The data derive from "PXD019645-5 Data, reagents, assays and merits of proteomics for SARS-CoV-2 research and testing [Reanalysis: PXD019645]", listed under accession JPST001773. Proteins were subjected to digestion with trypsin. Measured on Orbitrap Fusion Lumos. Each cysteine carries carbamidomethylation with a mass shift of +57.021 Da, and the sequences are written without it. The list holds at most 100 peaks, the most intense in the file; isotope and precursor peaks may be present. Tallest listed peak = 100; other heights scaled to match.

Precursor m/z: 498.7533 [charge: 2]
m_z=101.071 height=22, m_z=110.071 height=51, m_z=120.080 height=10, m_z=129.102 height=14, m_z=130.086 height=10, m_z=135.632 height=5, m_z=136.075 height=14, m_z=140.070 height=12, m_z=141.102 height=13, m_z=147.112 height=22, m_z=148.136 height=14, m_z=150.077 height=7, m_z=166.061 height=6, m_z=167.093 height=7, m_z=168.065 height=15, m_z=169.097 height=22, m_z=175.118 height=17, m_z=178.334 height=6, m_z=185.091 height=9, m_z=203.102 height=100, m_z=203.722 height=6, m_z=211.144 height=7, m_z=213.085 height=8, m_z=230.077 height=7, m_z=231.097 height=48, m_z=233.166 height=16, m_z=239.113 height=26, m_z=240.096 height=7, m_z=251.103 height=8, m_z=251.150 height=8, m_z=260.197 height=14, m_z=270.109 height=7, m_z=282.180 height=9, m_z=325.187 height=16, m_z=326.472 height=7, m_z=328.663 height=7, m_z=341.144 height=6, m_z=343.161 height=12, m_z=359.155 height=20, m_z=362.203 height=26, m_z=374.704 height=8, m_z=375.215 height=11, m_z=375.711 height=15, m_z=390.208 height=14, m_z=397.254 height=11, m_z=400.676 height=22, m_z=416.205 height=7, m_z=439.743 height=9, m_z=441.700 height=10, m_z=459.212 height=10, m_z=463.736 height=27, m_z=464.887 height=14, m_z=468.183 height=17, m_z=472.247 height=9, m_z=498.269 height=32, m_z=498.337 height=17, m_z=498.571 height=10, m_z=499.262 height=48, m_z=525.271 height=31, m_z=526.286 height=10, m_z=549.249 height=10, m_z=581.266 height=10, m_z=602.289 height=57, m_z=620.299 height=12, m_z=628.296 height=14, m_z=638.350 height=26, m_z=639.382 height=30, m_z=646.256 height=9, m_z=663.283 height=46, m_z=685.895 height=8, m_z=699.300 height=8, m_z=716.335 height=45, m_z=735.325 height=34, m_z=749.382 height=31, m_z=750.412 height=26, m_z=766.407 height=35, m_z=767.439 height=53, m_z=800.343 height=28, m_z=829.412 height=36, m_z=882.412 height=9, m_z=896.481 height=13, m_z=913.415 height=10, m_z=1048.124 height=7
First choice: TEQLYSQK, probability 0.80 / TEQIYSQK, probability 0.20
These differ only by I and L, which have the same mass.
Annotation for the first candidate: a2 = 203.10 | b2 = 231.10 | y6 = 766.41 | y4 = 525.27 | y6-NH3 = 749.38 | y3 = 362.20 | y5 = 638.35 | y1 = 147.11 | Imm-Q = 101.07 | b3 = 359.16 | Imm-Y = 136.08 | y1-H2O = 129.10 | y1-NH3 = 130.09 | b2-H2O = 213.09 | y6-H2O 2+ = 374.70 | b3-H2O = 341.14